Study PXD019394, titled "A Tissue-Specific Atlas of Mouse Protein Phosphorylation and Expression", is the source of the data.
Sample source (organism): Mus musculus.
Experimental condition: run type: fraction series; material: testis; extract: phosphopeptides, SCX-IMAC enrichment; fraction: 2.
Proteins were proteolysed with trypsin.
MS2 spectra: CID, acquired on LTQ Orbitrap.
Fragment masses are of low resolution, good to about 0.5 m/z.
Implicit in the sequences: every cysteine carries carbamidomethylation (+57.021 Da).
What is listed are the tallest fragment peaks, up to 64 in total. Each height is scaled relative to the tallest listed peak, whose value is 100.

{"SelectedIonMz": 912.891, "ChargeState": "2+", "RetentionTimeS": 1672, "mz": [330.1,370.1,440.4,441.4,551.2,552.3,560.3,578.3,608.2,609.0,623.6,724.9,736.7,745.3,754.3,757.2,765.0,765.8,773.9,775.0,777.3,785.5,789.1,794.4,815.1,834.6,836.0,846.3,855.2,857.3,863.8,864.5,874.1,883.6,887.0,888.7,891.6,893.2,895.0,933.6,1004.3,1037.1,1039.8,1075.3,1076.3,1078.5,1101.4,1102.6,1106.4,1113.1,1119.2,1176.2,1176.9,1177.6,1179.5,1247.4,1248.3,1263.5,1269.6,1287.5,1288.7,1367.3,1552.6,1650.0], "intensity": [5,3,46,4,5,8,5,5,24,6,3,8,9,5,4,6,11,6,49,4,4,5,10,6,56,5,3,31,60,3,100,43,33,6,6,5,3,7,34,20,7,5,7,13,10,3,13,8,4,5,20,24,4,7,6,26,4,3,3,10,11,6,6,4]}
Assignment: T[Phospho]PGNQATAASGT[Phospho]PAPPAR
Confidence in the match: confident, 98%
Formula: C69H115N23O31P2
Calculated mass: 1823.7605 Da
Explained intensity: 57%
Bonds covered: 11 of 17
Protein match: Y-box-binding protein 2 (Ybx2, Q9Z2C8)
Protein positions: 67-84
Taxon: Mus musculus
Stretches of unproven order: T1-P2, N4-Q5, P13-A14, P15-R18
Annotated peaks: 863.8 precursor-98^2+, 773.9 y16^2+, 440.4 y4, 874.1 b9-18, 846.3 y8, 1247.4 y13, 1176.2 y12, 608.2 y6, 1119.2 b12-98, 933.6 y9, 1075.3 y11, 765.0 y16-18^2+, 789.1 y7, 1287.5 b14-98, 1076.3 y11 M+1, 736.7 y15-18^2+ or y15-17^2+, 724.9 y16-98^2+, 1004.3 y10, 794.4 b9-98, 1367.3 b14-18, 1552.6 b17-98, 745.3 y15^2+, 551.2 b6-98, 1248.3 y13 M+1, 441.4 y4 M+1, 1078.5 y12-98